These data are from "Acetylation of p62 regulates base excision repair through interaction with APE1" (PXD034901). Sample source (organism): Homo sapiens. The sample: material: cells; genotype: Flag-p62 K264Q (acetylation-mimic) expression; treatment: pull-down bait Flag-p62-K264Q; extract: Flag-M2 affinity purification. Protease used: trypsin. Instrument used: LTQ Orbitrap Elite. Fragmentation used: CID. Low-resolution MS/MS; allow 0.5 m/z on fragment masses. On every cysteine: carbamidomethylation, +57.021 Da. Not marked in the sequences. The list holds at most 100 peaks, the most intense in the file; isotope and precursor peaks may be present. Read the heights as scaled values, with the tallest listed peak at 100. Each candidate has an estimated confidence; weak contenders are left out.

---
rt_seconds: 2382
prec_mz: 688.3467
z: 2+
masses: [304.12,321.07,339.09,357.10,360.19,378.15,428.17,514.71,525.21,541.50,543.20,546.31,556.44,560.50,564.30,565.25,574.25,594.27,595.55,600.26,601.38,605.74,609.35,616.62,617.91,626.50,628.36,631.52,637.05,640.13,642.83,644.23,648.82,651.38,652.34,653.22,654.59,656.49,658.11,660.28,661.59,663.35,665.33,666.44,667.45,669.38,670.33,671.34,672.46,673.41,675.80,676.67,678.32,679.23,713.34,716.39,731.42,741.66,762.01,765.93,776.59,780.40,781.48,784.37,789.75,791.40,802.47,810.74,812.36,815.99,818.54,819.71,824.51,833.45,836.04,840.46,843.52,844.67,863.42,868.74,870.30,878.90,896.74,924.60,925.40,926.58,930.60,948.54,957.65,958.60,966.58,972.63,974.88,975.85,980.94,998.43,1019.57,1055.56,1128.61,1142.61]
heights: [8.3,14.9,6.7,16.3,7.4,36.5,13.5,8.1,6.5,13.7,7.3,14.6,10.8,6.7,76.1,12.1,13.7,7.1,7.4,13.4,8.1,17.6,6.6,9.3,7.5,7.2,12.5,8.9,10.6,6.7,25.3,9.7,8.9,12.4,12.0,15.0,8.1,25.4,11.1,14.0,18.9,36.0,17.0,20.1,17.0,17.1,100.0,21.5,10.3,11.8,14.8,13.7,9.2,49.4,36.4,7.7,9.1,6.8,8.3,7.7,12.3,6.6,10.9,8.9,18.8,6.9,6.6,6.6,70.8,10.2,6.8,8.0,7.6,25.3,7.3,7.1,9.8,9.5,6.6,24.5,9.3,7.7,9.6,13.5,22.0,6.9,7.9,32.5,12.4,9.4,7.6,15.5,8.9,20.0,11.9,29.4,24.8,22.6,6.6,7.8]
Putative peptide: [Formyl]-SIQADGLVWGSSK (90%)
Modifications: formylation on the N-terminus
Chemical formula: C60H94N16O21
Theoretical neutral mass: 1374.6779 Da
Intensity explained: 39%
Cleavages seen: 10 of 12
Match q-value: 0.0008
Source protein: Elongation factor 1-beta (EEF1B2, P24534)
Protein's organism: Homo sapiens
Order not shown by the fragments: S1-I2, S12-K13
Assignments: 321.07 y_3, 378.15 y_4, 564.30 y_5, 663.35 y_6, 833.45 y_8, 948.54 y_9, 1019.57 y_10, 574.25 y_11²⁺, 357.10 b_3, 428.17 b_4, 543.20 b_5, 600.26 b_6, 713.34 b_7, 812.36 b_8, 998.43 b_9, 1055.56 b_10, 1142.61 b_11, 304.12 y_3-NH3, 360.19 y_4-H2O, 546.31 y_5-H2O, 930.60 y_9-H2O, 339.09 b_3-H2O, 525.21 b_5-H2O, 679.23 precursor-H2O²⁺, 565.25 y_5 13C